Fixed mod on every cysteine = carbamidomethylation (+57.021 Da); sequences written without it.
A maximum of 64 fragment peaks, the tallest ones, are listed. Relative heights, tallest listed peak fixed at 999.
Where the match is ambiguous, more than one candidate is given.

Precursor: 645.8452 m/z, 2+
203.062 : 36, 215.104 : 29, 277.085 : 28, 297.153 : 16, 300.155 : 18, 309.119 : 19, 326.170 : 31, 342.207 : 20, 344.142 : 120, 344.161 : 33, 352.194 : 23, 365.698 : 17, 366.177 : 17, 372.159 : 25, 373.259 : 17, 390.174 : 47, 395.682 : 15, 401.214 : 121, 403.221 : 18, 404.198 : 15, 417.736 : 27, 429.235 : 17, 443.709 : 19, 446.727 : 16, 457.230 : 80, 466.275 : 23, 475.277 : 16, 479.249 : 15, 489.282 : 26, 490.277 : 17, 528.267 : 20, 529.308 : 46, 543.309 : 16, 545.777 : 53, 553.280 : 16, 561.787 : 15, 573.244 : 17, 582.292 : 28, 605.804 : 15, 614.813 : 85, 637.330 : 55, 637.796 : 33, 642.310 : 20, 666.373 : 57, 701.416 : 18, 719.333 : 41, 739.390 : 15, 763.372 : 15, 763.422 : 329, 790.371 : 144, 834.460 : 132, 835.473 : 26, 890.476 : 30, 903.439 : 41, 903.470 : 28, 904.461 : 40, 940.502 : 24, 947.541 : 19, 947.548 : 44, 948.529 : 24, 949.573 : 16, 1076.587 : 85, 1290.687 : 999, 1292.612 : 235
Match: DVELAPHKPER
Confidence in the match: confident
Mods: none
Error: +2.4 ppm
Explained intensity: 58%
Taxon: Caulobacter vibrioides
Observed mass: 1289.676 Da
Peak labels: 401.214 y3+ | 529.308 y4+ | 666.373 y5+ | 763.422 y6+ | 834.460 y7+ | 417.736 y7++ | 947.541 y8+ | 1076.587 y9+ | 215.104 b2+ | 344.142 b3+ | 457.230 b4+ | 528.267 b5+ | 890.476 b8+ | 429.235 a4+ | 637.330 precursor-NH3++ | 1290.687 precursor+

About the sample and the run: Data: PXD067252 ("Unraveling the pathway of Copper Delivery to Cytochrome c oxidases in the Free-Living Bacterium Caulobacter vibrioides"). Species: Caulobacter vibrioides NA1000. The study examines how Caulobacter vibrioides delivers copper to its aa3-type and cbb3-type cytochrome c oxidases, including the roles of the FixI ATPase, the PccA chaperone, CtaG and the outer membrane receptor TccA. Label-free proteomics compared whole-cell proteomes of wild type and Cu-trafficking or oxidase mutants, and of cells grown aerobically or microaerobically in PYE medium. Sample details: strain: NA1000; material: whole cells. Digestion: trypsin. MS/MS acquired on timsTOF Pro.